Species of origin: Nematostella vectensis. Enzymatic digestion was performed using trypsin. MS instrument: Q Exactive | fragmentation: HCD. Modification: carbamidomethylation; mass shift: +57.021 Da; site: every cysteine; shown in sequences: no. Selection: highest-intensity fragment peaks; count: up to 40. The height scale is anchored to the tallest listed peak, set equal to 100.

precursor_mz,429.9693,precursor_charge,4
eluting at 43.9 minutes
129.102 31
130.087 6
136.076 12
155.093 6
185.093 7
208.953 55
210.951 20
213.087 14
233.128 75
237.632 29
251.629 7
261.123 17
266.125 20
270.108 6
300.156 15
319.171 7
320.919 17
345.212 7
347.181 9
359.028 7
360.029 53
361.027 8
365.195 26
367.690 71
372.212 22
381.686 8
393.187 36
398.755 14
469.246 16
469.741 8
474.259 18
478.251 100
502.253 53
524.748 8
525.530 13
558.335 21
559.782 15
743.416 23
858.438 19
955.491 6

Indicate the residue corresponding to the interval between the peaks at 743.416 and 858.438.
The gap is 115.022, which matches aspartate (D), residue mass 115.027.

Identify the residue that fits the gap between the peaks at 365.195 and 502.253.
That is a gap of 137.058, so it matches histidine (H) (residue mass 137.059).

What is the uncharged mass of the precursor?
Multiplying (m/z − 1.00728) by 4 gives a neutral mass of 1715.848 Da.

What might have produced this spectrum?
HQVHPYPDGQGRPTK
Estimated probability: 99%

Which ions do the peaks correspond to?
129.102 is y1-H2O, 130.087 is y1-NH3, 136.076 is imm. Y, 185.093 is internal PD-CO, 213.087 is internal PD, 233.128 is internal PY-CO, 251.629 is b4++, 261.123 is internal PY, 266.125 is b2, 270.108 is internal PDG, 300.156 is b5++, 319.171 is y9+++, 345.212 is y3, 347.181 is b3-H2O, 365.195 is b3, 372.212 is y7++, 381.686 is b6++, 469.246 is y9-H2O++, 469.741 is y9-NH3++, 474.259 is a4, 478.251 is y9++, 502.253 is b4, 558.335 is y5, 559.782 is y10++, 743.416 is y7, 858.438 is y8, 955.491 is y9

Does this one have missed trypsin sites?
None present.